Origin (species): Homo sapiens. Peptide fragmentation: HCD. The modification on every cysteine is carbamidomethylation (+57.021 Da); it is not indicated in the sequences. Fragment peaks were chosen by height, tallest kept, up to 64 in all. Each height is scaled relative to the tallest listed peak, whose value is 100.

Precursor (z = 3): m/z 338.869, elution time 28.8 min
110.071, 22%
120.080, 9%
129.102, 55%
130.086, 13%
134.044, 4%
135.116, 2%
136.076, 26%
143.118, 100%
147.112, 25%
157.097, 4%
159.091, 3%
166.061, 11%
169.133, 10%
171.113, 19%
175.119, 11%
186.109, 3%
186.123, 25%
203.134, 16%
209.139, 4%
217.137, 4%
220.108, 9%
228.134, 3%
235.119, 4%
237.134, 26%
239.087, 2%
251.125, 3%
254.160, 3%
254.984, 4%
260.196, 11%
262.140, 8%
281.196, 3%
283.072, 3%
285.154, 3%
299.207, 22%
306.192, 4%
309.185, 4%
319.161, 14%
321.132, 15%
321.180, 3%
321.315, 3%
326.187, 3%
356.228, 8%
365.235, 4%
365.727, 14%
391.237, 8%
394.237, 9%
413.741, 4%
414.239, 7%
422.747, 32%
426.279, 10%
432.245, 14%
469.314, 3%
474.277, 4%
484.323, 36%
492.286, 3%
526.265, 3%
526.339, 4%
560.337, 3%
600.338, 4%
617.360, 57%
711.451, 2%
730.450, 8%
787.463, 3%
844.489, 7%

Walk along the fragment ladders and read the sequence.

Converting the precursor at m/z 338.869 (3+) to neutral mass gives 1013.585 Da.

The y-ion series, read from the C-terminus, with a start of 19.018 (water plus a proton):
y1 134.044: +115.026 = D
y2 262.140: +128.096 = K
y3 319.161: +57.021 = G
y4 432.245: +113.084 = L/I
y5 560.337: +128.092 = K
y6 617.360: +57.023 = G
y7 730.450: +113.090 = L/I
y8 787.463: +57.013 = G
y9 844.489: +57.026 = G
Interval from the last y ion to the full peptide (MH+): 170.10 = a gap consistent with A + V, or G + L/I

From the N-terminus, the b series, with one proton (1.007) as its origin:
b2 171.113: +170.106 = a gap consistent with A + V, or G + L/I
b3 228.134: +57.021 = G
b4 285.154: +57.020 = G

Partial sequence: (170.106 Da)GGLGKLGKD. I and L are not distinguished.

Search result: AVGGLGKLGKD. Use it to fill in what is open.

- AV: calculated 170.106, observed 170.106
Calculated mass 1013.587 Da; observed 1013.585 Da.

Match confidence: very strong
Assigned peaks:
int(VG-CO)	129.102
y1+	134.044
a2+	143.118
int(VG)	157.097
b2+	171.113
int(GK)	186.123
b3+	228.134
y2+	262.140
b4+	285.154
int(LGK)	299.207
y6++	309.185
y3+	319.161
int(GLGK)	356.228
y7++	365.727
y8++	394.237
y9-H2O++	413.741
y4-H2O+	414.239
y9++	422.747
y4+	432.245
y5+	560.337
y6-NH3+	600.338
y6+	617.360
y7+	730.450
y8+	787.463
y9+	844.489